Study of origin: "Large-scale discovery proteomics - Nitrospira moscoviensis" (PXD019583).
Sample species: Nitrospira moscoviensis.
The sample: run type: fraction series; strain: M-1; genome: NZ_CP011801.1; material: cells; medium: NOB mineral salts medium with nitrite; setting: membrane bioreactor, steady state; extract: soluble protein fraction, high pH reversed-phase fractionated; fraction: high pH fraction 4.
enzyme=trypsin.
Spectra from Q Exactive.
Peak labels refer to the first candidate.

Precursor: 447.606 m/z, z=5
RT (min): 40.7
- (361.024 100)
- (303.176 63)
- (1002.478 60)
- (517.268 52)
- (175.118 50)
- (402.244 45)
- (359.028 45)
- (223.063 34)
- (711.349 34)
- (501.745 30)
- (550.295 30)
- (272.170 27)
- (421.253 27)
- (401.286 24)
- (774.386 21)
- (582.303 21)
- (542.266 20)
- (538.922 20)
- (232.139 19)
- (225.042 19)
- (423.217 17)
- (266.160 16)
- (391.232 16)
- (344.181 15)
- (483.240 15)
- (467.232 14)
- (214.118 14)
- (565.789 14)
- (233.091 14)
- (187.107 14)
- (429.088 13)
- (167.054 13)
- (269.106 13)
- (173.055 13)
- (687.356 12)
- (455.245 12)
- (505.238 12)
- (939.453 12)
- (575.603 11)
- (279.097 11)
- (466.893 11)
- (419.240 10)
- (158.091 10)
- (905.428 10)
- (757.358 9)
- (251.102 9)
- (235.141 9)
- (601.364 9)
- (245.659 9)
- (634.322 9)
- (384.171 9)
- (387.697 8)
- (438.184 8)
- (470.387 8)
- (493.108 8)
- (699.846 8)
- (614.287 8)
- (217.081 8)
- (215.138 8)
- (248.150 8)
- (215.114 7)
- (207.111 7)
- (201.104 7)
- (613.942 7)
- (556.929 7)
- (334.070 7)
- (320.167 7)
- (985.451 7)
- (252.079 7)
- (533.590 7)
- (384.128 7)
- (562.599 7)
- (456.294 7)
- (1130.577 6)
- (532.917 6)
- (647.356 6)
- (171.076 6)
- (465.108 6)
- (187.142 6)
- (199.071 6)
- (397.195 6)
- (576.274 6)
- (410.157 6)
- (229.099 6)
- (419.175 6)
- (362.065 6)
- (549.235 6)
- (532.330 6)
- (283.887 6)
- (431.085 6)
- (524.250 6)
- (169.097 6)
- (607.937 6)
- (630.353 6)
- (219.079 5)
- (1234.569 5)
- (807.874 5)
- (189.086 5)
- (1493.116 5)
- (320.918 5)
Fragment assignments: 175.118: y1, 421.253: y3, 550.295: y4, 687.356: y5, 344.181: y5++, 774.386: y6, 387.697: y6++, 905.428: y7, 1002.478: y8, 501.745: y8++, 1130.577: y9, 565.789: y9++, 634.322: y10++, 423.217: y10+++, 699.846: y11++, 466.893: y11+++, 757.358: y12++, 505.238: y12+++, 807.874: y13++, 538.922: y13+++, 562.599: y14+++, 214.118: b3, 549.235: b6, 158.091: y1-NH3, 985.451: y8-NH3
Peptide candidates: {"GGVYDGATDMHKPMSHEFVR": 0.99}
Modified residues: none | Calculated monoisotopic mass: 2233.0045 Da | Cleavages seen: 14 of 19 | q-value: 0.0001 | Order not shown by the fragments: G1-V3, Y4-G6, F18-V19